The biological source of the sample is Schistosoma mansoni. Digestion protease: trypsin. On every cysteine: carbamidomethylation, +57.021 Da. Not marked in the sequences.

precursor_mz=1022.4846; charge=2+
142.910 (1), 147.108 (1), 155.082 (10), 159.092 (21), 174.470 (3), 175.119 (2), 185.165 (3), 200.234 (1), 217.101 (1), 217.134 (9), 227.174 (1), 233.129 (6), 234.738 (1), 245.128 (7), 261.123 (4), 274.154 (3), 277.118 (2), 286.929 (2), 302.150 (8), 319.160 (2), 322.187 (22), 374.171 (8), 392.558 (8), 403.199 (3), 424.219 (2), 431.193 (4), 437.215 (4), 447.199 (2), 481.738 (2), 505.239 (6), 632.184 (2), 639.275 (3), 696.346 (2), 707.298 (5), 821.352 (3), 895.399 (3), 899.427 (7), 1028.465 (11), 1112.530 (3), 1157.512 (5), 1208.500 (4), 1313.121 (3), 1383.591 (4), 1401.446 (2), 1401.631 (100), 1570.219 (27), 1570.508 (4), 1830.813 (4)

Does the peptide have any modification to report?
The answer is no.

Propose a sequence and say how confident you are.
  IVGPFEPFEEFLSDDFR, 99%

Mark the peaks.
175.12: y1, 322.19: y2, 437.22: y3, 639.28: y5, 899.43: y7, 1028.47: y8, 1157.51: y9, 1401.63: y11, 185.17: a2, 155.08: internal GP, 217.13: internal PF-CO, 245.13: internal PF, 277.12: internal FE, 302.15: internal GPF, 374.17: internal PFE, 431.19: internal GPFE

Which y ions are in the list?
y1, y2, y3, y5, y7, y8, y9 and y11.